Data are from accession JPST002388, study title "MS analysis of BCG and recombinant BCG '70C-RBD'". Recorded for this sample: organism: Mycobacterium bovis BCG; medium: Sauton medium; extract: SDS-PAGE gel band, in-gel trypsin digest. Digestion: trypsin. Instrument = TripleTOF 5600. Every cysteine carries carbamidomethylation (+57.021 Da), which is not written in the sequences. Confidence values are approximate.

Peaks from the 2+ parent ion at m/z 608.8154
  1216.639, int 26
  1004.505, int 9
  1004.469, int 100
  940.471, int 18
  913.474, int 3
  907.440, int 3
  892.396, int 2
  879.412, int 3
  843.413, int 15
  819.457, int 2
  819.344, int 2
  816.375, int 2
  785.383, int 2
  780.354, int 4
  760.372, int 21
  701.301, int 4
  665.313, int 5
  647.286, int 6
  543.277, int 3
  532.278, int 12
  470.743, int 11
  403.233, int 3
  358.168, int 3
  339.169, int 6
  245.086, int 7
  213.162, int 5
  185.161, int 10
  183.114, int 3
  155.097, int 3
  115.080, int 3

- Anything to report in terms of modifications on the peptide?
  Yes, oxidation on M4.

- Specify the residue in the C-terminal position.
  Residue: arginine (R).

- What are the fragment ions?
  b2 at 213.162, y3 at 403.233, y4 at 532.278, y6 at 760.372, y7 at 907.440, b8 at 913.474, y8 at 1004.469

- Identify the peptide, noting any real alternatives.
  VLPM[Oxidation]LDEVER, high

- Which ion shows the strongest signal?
  m/z 1004.469 is identified as y8, representing the last 8 residues (PMLDEVER), charge 1+.

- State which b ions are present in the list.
  b2 and b8.

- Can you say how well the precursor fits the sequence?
  The m/z calculates to 608.8157, so the error is -0.6 ppm.